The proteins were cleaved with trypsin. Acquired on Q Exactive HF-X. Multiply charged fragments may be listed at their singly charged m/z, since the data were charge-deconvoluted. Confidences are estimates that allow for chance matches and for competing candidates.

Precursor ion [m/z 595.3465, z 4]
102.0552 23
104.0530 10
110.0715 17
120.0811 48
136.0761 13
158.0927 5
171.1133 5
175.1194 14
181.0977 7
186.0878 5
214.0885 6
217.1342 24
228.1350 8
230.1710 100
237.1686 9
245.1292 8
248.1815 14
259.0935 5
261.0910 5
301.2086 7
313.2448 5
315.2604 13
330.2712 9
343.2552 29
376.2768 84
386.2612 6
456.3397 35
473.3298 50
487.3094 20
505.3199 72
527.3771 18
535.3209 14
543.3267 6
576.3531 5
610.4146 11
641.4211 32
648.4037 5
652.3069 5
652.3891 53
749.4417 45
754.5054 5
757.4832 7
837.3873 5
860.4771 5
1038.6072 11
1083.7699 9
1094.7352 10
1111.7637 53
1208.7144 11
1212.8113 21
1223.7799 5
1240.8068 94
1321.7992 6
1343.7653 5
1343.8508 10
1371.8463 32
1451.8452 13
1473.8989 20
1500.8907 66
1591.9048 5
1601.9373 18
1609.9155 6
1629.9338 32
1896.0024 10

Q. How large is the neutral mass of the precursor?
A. Subtract 1.00728 from the m/z and multiply the result by 4: 2377.357 Da.

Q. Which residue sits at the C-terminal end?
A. K, that is, lysine.

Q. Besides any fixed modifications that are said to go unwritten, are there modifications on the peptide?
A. Yes, the peptide bears a TMT 6/10/11-plex tag on the N-terminus, a TMT 6/10/11-plex tag on K6 and a TMT 6/10/11-plex tag on K14.

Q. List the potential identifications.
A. (tmt)-LLANLK(tmt)EMEEPFEK(tmt)
Conf.: almost certain

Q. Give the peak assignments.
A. {"376.2768": "y1", "505.3199": "y2", "652.3891": "y3", "749.4417": "y4", "343.2552": "b1", "456.3397": "b2", "527.3771": "b3", "641.4211": "b4", "754.5054": "b5", "1111.7637": "b6", "1240.8068": "b7", "1371.8463": "b8", "1500.8907": "b9", "1629.9338": "b10", "487.3094": "y2-H2O", "860.4771": "y5-H2O", "1094.7352": "b6-NH3", "1223.7799": "b7-NH3", "315.2604": "a1", "1083.7699": "a6", "1212.8113": "a7", "1343.8508": "a8", "1601.9373": "a10", "158.0927": "internal AN-CO", "186.0878": "internal AN", "217.1342": "internal PF-CO", "228.1350": "internal NL", "245.1292": "internal PF", "259.0935": "internal EE", "261.0910": "internal EM", "102.0552": "immonium E", "104.0530": "immonium M", "120.0811": "immonium F", "230.1710": "cleaved tag"}

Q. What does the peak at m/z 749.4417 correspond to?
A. That's y4 at m/z 749.4417, in other words the last 4 residues (PFEK), charge 1+.